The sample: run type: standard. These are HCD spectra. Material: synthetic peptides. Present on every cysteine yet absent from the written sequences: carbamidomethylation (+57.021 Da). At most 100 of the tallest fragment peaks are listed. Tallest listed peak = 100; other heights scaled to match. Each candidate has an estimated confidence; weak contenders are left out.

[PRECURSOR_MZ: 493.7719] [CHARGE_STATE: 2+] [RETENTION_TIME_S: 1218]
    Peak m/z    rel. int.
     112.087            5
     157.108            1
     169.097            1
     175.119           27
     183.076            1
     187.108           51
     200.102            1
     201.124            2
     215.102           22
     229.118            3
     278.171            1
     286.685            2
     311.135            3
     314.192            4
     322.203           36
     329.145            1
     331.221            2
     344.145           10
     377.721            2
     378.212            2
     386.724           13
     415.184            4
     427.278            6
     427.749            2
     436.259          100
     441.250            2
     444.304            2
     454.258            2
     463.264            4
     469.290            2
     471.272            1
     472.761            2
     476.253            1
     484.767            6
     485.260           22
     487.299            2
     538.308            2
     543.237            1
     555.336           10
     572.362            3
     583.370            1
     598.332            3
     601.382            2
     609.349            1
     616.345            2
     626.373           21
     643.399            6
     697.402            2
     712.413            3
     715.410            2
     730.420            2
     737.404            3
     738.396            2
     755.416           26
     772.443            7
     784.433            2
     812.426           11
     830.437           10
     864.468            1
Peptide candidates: {"DVEAQLRR": "firm, 99%"}
PTMs: none
Theoretical neutral mass: 985.5305 Da
Error: -1.3 ppm
Intensity explained: 89%
Bonds covered: 7 of 7
Residues whose order the peaks leave open: none
What each peak is: [(436.259, "y7++"), (187.108, "a2"), (322.203, "y5++"), (175.119, "y1"), (755.416, "y6-NH3"), (215.102, "b2"), (485.260, "precursor-NH3++"), (626.373, "y5-NH3"), (386.724, "y6++"), (812.426, "b7"), (555.336, "y4-NH3"), (344.145, "b3"), (772.443, "y6"), (484.767, "precursor-H2O++"), (427.278, "y3-NH3"), (643.399, "y5"), (112.087, "immonium R-NH3"), (415.184, "b4"), (314.192, "y2-NH3"), (572.362, "y4"), (229.118, "int VE"), (311.135, "int EAQ-H2O"), (444.304, "y3"), (427.749, "y7-NH3++"), (469.290, "int AQLR"), (784.433, "a7"), (378.212, "y6-NH3++"), (201.124, "int VE-CO"), (331.221, "y2"), (286.685, "y4++"), (377.721, "y6-H2O++"), (329.145, "int EAQ"), (543.237, "b5"), (200.102, "int AQ"), (278.171, "y4-NH3++"), (157.108, "y1-H2O")]